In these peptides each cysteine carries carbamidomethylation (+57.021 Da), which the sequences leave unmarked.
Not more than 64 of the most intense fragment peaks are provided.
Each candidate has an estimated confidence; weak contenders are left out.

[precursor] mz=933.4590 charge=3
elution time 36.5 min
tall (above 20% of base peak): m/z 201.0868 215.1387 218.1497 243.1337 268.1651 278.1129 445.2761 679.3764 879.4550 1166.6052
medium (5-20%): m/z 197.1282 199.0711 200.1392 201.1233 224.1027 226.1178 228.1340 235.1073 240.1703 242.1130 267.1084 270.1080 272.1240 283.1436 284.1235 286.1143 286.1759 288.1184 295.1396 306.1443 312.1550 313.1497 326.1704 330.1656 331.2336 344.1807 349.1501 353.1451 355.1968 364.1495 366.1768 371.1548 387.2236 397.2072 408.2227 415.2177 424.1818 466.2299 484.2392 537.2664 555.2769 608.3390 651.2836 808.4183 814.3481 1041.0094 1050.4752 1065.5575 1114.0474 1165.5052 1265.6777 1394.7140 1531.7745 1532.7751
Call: ATIESAFYGNNVHEVTSVAEAYNLAK
Reliability: almost certain, 99%
Molecular formula: C124H188N32O42
Share of listed intensity explained: 79%
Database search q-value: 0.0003
Residues whose order the peaks leave open: A1-I3, S5-V12, S17-V18, A25-K26
Peak labels: 197.1282 [int(TI-H2O)] | 200.1392 [y2-H2O+] | 201.0868 [int(AE)] | 201.1233 [y2-NH3+] | 215.1387 [int(TI)] | 218.1497 [y2+] | 228.1340 [int(NL)] | 235.1073 [int(AY)] | 243.1337 [int(IE)] | 267.1084 [int(HE)] | 268.1651 [b3-H2O+] | 270.1080 [int(ESA-H2O)] | 272.1240 [int(AEA)] | 278.1129 [int(YN)] | 286.1143 [int(GNN)] | 286.1759 [b3+] | 288.1184 [int(ESA)] | 306.1443 [int(SAF)] | 312.1550 [int(IES-H2O)] | 326.1704 [int(TIE-H2O)] | 330.1656 [int(IES)] | 331.2336 [y3+] | 344.1807 [int(TIE)] | 349.1501 [int(AYN)] | 364.1495 [int(EAY)] | 366.1768 [int(VHE)] | 387.2236 [a4+] | 397.2072 [b4-H2O+] | 415.2177 [b4+] | 445.2761 [y4+] | 484.2392 [b5-H2O+] | 555.2769 [b6-H2O+] | 608.3390 [y5+] | 679.3764 [y6+] | 808.4183 [y7+] | 879.4550 [y8+] | 1065.5575 [y10+] | 1166.6052 [y11+] | 1265.6777 [y12+] | 1394.7140 [y13+] | 1531.7745 [y14+] | 1532.7751 [y14+ 13C]

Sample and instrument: The protease here was trypsin. Setup: Q Exactive, HCD.